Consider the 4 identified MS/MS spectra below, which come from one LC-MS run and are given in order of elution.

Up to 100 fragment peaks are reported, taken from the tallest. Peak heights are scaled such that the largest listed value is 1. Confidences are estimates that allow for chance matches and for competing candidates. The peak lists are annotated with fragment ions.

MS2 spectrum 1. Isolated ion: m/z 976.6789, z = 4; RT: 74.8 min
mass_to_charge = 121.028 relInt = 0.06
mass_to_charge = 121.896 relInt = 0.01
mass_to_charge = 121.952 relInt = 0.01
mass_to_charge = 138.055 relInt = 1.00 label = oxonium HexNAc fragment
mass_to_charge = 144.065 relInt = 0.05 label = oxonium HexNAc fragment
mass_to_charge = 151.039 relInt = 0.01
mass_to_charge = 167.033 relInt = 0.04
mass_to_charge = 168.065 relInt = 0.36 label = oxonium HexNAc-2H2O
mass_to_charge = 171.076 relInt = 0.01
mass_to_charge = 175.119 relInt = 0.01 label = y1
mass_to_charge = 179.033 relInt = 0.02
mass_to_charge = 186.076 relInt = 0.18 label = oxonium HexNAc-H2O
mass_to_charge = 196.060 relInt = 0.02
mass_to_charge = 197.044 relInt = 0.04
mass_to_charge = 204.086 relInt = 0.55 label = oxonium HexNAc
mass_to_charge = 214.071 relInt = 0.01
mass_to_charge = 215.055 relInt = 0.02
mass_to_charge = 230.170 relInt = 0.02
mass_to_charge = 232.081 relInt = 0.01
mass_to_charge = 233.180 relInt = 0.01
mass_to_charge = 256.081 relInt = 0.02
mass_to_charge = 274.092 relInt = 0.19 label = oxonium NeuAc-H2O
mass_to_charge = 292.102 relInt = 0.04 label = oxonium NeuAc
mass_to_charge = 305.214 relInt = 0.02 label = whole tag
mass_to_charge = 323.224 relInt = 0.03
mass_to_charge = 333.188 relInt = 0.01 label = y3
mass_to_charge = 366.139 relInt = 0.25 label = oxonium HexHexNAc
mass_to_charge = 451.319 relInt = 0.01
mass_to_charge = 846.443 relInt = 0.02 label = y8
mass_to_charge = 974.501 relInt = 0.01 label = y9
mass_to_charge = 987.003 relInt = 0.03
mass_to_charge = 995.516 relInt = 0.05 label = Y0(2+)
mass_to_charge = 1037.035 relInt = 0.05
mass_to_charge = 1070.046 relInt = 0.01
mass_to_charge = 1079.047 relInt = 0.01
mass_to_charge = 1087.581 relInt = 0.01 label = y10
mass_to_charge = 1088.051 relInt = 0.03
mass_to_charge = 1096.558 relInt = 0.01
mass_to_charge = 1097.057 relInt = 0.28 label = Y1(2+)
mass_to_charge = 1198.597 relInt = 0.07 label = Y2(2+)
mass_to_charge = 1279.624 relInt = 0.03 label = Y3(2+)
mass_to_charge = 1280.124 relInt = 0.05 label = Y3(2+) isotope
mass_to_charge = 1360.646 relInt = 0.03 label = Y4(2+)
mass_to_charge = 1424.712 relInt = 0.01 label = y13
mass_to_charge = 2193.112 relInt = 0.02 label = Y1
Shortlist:
- (tmtpro)-FN(HexNAc4Hex5NeuAc1)SSYLQGTNQITGR | 90%
Chemical formula: C153[13C]7H256N28[15N]2O81 | Matched intensity: 86% | Source protein: Apolipoprotein B-100 (APOB, P04114) | Taxon: Homo sapiens

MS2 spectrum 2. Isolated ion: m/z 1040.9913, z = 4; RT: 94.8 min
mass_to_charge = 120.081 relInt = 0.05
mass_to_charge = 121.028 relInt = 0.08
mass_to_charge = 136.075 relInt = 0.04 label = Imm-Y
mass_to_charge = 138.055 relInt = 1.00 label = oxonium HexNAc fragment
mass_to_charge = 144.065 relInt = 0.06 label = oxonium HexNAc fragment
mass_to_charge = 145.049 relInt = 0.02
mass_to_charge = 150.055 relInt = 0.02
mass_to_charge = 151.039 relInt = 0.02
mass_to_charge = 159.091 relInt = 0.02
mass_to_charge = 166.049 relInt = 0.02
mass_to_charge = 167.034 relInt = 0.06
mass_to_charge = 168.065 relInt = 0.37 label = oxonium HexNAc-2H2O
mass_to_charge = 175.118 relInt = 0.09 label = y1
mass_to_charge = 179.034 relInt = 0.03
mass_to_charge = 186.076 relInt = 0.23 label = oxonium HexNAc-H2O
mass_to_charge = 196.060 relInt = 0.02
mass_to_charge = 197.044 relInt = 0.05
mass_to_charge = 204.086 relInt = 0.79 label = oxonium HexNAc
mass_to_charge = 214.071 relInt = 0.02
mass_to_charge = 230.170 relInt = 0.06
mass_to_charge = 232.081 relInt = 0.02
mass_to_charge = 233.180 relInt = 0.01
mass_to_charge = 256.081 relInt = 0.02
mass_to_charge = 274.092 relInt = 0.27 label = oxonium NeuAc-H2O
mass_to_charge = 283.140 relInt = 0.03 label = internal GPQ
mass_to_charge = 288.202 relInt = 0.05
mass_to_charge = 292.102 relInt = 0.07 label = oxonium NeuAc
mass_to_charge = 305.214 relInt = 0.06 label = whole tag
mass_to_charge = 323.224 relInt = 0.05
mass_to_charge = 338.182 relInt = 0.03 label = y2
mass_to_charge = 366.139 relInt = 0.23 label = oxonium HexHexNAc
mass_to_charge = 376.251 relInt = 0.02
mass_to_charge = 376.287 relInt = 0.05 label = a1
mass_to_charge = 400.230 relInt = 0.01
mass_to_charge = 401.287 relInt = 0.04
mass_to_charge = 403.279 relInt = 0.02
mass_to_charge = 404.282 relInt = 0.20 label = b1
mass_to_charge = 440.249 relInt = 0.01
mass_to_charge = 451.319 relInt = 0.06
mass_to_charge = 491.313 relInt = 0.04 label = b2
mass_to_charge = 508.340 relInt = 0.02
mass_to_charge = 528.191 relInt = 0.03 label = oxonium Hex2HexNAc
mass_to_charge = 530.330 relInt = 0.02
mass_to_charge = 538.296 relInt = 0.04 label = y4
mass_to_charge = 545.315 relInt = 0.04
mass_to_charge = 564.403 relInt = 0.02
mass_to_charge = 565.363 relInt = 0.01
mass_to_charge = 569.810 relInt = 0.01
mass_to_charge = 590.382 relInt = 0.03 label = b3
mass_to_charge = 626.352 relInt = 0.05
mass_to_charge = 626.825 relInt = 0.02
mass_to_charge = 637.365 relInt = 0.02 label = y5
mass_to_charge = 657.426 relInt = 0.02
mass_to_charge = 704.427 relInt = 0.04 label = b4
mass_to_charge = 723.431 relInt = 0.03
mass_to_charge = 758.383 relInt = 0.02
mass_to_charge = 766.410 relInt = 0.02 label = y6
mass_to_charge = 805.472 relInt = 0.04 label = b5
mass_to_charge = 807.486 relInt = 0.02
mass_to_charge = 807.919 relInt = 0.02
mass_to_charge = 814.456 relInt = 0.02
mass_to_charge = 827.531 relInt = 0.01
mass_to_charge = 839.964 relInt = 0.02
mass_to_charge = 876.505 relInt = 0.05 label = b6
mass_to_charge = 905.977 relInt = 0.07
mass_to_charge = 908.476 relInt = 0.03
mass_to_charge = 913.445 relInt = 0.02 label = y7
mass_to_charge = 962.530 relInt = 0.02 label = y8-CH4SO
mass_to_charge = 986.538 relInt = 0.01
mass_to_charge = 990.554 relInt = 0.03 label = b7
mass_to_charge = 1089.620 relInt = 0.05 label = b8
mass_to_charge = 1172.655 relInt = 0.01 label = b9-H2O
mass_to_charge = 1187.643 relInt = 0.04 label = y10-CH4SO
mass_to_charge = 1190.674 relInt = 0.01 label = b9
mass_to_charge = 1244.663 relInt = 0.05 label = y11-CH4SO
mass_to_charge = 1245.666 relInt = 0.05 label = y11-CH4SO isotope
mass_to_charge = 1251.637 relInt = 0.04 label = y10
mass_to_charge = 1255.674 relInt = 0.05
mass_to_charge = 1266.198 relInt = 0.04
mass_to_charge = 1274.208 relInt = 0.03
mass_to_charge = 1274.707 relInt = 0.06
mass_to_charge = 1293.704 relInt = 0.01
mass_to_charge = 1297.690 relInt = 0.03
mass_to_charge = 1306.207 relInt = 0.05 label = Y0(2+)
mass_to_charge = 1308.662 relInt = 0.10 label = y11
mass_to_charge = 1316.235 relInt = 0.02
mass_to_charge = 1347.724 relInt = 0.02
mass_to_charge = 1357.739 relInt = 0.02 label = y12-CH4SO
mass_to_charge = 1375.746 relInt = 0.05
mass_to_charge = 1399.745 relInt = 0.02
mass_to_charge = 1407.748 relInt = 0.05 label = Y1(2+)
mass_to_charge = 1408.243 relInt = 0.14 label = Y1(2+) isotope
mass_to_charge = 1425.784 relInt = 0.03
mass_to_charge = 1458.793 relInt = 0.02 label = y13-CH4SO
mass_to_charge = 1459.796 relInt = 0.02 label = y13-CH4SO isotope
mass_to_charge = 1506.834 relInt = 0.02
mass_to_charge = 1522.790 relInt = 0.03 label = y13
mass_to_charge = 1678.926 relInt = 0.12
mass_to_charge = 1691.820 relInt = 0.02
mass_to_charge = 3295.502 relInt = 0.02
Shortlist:
- (tmtpro)-VSVNTAN(HexNAc3Hex4NeuAc1)VTLGPQLM(ox)EVTVYR picked at isotope +1 | 90%
Chemical formula: C167[13C]7H288N32[15N]2O79S | Matched intensity: 72% | Source protein: Transmembrane glycoprotein NMB (GPNMB, Q14956) | Taxon: Homo sapiens

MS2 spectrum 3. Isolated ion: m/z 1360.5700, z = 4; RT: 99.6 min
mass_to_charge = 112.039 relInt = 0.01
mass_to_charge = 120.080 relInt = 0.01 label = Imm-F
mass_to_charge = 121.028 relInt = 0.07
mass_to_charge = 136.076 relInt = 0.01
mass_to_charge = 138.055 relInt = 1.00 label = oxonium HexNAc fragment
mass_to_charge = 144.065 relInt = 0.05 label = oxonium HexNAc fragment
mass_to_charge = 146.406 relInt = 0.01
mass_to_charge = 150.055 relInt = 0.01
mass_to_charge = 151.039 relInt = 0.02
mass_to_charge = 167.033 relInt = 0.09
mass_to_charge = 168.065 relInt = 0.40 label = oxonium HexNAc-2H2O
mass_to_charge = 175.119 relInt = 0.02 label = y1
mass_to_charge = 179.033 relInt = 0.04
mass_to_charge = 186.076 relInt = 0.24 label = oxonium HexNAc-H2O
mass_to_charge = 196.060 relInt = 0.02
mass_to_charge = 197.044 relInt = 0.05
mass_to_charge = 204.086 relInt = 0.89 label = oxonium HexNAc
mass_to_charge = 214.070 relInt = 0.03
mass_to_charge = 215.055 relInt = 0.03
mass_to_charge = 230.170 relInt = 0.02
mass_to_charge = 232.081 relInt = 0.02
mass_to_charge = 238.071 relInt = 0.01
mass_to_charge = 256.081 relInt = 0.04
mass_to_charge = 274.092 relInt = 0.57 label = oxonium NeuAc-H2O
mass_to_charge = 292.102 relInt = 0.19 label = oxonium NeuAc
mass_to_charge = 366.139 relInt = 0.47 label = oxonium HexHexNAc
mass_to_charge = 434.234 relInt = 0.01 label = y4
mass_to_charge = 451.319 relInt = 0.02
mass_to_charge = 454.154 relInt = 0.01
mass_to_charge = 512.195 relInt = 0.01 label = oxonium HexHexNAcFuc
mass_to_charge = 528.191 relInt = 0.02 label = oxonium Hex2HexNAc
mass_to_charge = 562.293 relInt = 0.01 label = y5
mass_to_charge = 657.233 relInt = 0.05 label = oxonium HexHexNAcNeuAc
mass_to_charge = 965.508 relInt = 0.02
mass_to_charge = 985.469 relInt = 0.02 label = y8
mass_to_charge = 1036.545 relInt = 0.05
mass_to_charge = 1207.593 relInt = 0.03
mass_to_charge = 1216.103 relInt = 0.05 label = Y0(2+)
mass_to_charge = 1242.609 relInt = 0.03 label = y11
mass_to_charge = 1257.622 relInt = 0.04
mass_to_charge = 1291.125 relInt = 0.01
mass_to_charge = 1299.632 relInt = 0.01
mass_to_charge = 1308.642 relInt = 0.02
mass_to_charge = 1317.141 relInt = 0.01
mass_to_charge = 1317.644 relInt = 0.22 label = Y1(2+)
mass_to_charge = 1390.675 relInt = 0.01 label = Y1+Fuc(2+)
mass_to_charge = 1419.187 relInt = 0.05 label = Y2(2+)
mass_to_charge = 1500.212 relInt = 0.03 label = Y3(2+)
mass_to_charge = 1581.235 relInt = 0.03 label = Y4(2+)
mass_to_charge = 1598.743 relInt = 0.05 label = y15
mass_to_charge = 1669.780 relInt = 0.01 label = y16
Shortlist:
- (tmtpro)-EN(HexNAc5Hex6Fuc1NeuAc3)LTAPGSDSAVFFEQGTTR picked at isotope +1 | 90%
Chemical formula: C214[13C]7H350N34[15N]2O120 | Matched intensity: 86% | Source protein: Ceruloplasmin (CP, P00450) | Taxon: Homo sapiens

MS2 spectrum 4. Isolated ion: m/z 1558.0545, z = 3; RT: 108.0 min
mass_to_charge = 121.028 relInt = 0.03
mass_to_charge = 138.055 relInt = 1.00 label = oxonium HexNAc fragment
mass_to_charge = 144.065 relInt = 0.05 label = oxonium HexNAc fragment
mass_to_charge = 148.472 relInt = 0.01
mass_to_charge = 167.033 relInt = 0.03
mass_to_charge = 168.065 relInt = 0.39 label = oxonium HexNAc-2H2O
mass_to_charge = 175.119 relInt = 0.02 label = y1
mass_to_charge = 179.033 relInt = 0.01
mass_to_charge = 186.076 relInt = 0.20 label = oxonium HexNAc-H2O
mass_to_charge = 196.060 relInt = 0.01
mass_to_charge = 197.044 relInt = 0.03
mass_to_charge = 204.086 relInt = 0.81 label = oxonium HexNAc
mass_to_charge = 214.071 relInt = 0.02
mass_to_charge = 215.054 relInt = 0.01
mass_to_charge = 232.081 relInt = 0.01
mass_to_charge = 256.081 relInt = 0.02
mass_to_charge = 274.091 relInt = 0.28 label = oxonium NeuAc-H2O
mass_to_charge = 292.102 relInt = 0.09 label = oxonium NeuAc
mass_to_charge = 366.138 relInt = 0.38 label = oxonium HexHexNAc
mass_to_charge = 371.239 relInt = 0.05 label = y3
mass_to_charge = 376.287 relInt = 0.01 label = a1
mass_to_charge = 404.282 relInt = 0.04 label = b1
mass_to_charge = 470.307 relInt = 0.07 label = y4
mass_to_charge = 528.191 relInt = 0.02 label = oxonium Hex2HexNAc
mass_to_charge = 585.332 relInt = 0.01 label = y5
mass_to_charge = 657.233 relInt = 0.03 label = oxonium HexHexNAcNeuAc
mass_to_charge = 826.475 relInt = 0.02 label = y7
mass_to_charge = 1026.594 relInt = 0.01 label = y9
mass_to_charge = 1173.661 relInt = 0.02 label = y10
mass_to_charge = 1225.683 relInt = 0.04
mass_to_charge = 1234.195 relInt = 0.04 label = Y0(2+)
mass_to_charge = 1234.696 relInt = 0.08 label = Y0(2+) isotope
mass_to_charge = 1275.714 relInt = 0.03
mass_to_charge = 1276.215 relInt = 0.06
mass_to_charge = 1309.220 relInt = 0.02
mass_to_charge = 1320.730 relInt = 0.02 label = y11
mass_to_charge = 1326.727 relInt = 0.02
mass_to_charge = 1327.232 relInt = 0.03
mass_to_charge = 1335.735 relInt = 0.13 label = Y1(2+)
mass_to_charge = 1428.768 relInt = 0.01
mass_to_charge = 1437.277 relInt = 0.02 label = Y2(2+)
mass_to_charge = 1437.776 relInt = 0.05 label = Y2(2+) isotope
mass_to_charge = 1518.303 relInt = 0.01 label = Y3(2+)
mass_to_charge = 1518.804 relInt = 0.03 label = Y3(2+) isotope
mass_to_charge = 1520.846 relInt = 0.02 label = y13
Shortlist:
- (tmtpro)-VSN(HexNAc4Hex5NeuAc2)QTLSLFFTVLQDVPVR | 90%
Chemical formula: C191[13C]7H320N32[15N]2O93 | Matched intensity: 90% | Source protein: Alpha-2-macroglobulin (A2M, P01023) | Taxon: Homo sapiens

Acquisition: This sample is of Homo sapiens origin. Proteins were subjected to digestion with trypsin. Which instrument and fragmentation? Orbitrap Exploris 480 and HCD.